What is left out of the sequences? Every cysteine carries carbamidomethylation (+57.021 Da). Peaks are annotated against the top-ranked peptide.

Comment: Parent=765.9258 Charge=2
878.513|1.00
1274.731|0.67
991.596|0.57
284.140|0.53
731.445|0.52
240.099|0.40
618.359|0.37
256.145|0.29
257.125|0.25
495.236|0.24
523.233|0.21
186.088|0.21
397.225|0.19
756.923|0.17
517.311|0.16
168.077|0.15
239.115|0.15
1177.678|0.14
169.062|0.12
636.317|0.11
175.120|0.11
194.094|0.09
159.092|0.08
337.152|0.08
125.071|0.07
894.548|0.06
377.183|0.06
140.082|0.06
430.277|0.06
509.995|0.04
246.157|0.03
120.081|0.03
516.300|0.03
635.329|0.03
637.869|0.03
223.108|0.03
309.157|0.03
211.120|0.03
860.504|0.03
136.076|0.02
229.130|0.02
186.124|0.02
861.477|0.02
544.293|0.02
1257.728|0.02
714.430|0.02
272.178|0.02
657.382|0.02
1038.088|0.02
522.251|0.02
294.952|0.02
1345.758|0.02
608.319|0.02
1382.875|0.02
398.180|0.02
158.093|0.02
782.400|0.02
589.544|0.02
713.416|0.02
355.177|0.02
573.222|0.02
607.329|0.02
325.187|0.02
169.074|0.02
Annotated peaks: y1 +R 175.120, y2 +A 246.157, y4 +AL 430.277, y5 +S 517.311, y6 +T 618.359, y7 +L 731.445, y8 +F 878.513, y9 +L 991.596, y10 +W 1177.678, y11 +P 1274.731, y11²⁺ 637.869, y12 +A 1345.758, b2 +QG 186.088, b3 +A 257.125, y8-H2O 860.504, b2-H2O 168.077, b2-NH3 169.062, b3-H2O 239.115, b3-NH3 240.099, b4-NH3 337.152, b5-H2O 522.251, b5-NH3 523.233, b6-H2O 635.329, b6-NH3 636.317, b7-H2O 782.400, a2 158.093, a3 229.130, precursor-H2O²⁺ 756.923, internal PW-CO 256.145, internal PW 284.140, internal APW 355.177, internal PWL 397.225, internal PWLF 544.293, internal PWLFL 657.382, imm. F 120.081, imm. W 159.092
Interpretation: QGAPWLFLTSALAR [almost certain, 99%]
PTMs: none
Protein match: Transmembrane protein 184A (TMEM184A, Q6ZMB5)
Protein positions: 43-56
Order not fixed by the main ion series: Q1-G2, A11-L12

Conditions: The biological material was derived from Homo sapiens. Fragmented by HCD.